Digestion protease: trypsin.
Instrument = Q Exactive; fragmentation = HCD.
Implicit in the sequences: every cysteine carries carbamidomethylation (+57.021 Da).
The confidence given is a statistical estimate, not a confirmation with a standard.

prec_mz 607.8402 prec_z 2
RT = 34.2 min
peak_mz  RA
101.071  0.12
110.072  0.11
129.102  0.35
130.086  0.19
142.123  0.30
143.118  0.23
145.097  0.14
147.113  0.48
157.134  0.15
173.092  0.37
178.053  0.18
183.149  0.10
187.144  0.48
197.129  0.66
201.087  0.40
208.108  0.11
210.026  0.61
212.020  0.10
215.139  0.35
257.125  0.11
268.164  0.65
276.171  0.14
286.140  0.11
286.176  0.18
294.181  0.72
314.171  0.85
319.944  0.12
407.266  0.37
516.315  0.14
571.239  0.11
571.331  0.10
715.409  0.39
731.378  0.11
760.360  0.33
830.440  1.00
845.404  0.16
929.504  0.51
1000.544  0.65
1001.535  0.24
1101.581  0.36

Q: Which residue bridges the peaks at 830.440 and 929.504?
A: Between the peaks lies a gap of 99.064, matching valine (V), for which the residue mass is 99.068.

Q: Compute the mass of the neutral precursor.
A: Take the m/z, subtract 1.00728, multiply what remains by 2, and you get 1213.666 Da.

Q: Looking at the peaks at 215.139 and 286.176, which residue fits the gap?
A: The difference is 71.037, which corresponds to alanine (A), residue mass 71.037.

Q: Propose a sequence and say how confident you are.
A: ITAVDAQQQIK (confident)

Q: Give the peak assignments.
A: y1+ 147.113, y4+ 516.315, y6+ 715.409, y7+ 830.440, y8+ 929.504, y9+ 1000.544, y10+ 1101.581, b2+ 215.139, b3+ 286.176, y1-H2O+ 129.102, y1-NH3+ 130.086, b2-H2O+ 197.129, b3-H2O+ 268.164, a2+ 187.144, TA-CO internal 145.097, TA internal 173.092, QQ internal 257.125, AVD internal 286.140, immonium Q 101.071